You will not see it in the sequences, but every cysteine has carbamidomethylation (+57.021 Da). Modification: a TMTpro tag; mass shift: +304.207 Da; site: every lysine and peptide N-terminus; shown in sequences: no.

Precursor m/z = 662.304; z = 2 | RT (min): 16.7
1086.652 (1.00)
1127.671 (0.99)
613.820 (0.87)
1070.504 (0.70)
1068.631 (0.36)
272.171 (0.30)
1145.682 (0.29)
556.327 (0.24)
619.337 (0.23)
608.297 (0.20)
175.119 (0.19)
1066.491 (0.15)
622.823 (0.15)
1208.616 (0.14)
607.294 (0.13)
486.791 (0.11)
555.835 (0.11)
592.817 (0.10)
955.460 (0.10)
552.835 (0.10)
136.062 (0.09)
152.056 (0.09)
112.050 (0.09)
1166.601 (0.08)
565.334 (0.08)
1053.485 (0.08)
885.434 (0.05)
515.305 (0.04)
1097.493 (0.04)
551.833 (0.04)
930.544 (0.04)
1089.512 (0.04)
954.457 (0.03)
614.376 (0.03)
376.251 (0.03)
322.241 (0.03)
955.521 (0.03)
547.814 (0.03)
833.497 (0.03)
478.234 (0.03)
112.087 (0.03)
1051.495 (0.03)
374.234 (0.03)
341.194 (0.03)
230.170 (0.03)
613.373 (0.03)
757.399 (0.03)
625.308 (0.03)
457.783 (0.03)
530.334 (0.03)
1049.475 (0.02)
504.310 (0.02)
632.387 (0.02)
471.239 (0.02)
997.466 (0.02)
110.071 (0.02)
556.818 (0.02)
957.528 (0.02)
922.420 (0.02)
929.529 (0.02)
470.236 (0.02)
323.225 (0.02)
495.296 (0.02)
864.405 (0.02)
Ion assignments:
- 175.119: y1 +R
- 272.171: y2 +P
- 376.251: b1 +A
- 504.310: b2 +Q
- 619.337: b3 +D
- 885.434: b5 +HE
- 341.194: y3-H3PO4
- 470.236: y4-H3PO4
- 607.294: y5-H3PO4
- 954.457: b6-H3PO4
- 110.071: Imm-H
- 112.087: Imm-R-NH3
Proposed peptides:
1) AQDHES[Phospho]PR | 0.90
Mods: phosphorylation on S6
Monoisotopic mass: 1322.5941 Da
Matched intensity: 14%

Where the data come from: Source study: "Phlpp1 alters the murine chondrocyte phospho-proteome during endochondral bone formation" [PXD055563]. This sample is of Mus musculus origin. The proteins underwent trypsin digestion. Measurements were performed with Orbitrap Fusion Lumos as the instrument.